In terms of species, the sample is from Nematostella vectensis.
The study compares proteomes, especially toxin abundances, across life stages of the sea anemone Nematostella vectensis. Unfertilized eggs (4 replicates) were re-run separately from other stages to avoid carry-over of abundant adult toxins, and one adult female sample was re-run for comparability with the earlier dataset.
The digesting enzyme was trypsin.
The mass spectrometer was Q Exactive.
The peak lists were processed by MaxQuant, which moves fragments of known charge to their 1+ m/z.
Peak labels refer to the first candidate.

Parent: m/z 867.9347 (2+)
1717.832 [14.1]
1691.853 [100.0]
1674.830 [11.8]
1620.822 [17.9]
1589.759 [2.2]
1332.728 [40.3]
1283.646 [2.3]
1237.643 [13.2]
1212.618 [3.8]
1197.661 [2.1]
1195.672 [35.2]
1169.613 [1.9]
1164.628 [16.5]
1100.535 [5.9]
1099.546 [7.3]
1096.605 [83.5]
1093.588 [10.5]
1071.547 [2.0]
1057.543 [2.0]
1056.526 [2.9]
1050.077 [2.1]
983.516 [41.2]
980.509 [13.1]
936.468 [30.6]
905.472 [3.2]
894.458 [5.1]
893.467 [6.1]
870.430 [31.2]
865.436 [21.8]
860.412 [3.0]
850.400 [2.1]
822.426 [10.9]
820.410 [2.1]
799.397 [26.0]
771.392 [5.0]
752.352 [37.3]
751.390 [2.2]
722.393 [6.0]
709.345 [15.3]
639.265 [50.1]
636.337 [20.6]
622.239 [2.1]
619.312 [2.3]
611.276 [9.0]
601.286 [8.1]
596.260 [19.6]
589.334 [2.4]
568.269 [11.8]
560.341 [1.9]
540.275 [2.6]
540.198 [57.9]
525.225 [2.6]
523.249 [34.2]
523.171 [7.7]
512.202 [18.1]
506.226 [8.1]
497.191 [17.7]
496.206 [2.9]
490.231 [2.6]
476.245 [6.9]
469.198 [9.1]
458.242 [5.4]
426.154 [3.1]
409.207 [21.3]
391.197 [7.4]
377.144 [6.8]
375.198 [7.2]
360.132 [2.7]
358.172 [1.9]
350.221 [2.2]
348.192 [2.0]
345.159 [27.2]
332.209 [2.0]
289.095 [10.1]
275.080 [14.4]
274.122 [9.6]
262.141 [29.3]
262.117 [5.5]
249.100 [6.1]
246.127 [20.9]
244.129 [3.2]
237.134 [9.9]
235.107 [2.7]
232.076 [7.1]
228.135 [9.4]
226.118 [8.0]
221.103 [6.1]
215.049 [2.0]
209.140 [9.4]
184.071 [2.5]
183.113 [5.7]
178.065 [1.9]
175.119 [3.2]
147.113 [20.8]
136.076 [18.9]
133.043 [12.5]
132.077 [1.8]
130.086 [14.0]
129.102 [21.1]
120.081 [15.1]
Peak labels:
ion	m/z
imm(F)	120.081
y1-H2O	129.102
y1-NH3	130.086
imm(C(cam))	133.043
imm(Y)	136.076
y1	147.113
int. HV-CO	209.140
int. LN	228.135
int. AY	235.107
int. HV	237.134
y2-H2O	244.129
int. NF	262.117
y2	262.141
b2	275.080
int. C[+57.0215]Q	289.095
int. LAY	348.192
int. HVI	350.221
int. NFD	377.144
y3-H2O	391.197
y3	409.207
int. C[+57.0215]QH	426.154
int. LNFD	490.231
y4-NH3	506.226
a4	512.202
b4-NH3	523.171
y4	523.249
int. C[+57.0215]QHV	525.225
b4	540.198
y10-H2O++	589.334
a5	611.276
y5-NH3	619.312
b5-NH3	622.239
y5	636.337
b5	639.265
y12-NH3++	722.393
b6	752.352
y6	799.397
b7	865.436
y7	870.430
b8	936.468
y8	983.516
a9	1071.547
y9	1096.605
b9	1099.546
y10	1195.672
b10	1212.618
y11	1332.728
y13	1620.822
Call: [+43.0058]-AC[+57.0215]QHVILAYLNFDK (0.90)
Modified residues: carbamylation on the N-terminus and carbamidomethylation on C2; Chemical formula: C78H119N21O22S; Monoisotopic mass: 1733.8559 Da; Share of listed intensity explained: 65%; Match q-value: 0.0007; Precursor neutral mass: 1733.855 Da; Residues the ladder does not order: none